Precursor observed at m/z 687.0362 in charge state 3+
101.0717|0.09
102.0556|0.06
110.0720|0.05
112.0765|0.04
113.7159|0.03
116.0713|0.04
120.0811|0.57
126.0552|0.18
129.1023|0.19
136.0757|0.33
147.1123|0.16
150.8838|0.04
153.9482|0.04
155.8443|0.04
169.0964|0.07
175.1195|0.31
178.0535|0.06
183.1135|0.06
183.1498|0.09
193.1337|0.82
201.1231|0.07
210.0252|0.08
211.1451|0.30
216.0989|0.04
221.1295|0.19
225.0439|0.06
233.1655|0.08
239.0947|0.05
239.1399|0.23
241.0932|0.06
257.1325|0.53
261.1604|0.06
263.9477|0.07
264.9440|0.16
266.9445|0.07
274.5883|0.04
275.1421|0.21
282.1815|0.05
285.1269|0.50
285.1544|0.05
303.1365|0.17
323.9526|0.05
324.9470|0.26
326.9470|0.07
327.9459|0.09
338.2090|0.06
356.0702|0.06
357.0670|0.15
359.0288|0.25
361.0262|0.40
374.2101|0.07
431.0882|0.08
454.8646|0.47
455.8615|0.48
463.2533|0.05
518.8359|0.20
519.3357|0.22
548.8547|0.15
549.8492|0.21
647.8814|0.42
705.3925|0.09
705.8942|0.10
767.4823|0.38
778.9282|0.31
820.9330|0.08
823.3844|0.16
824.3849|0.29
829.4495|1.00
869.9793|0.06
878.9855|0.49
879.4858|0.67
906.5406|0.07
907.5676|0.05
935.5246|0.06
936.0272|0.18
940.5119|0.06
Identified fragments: 102.0556 (imm E) | 120.0811 (imm F) | 175.1195 (y1) | 239.1399 (b2-CH4SO) | 275.1421 (a2) | 285.1269 (b2-H2O) | 303.1365 (b2) | 338.2090 (b3-CH4SO) | 374.2101 (a3) | 518.8359 (y9^2) | 519.3357 (y9^2 13C) | 647.8814 (y11^2) | 705.3925 (y12^2) | 705.8942 (y12^2 13C) | 767.4823 (y7) | 778.9282 (y13^2) | 820.9330 (y14-NH3^2) | 829.4495 (y14^2) | 869.9793 (y15-H2O^2) | 878.9855 (y15^2) | 879.4858 (y15^2 13C) | 935.5246 (y16^2)
Peptide: (+42.01)-M(+15.99)LVTFDEELRPLPVSVR
Match probability: 0.99
Modifications: acetylation on the N-terminus and oxidation on M1
Chemical formula: C92H151N23O28S
Theoretical neutral mass: 2058.0820 Da
Bond coverage: 9 of 16
Taxon: Homo sapiens
Observed mass: 2058.087 Da
Residues the ladder does not order: L9-R10, P11-V16

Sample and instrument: Organism(s): Homo sapiens. The sample: material: ejaculated spermatozoa. The digesting enzyme was trypsin. Fragmentation used: HCD.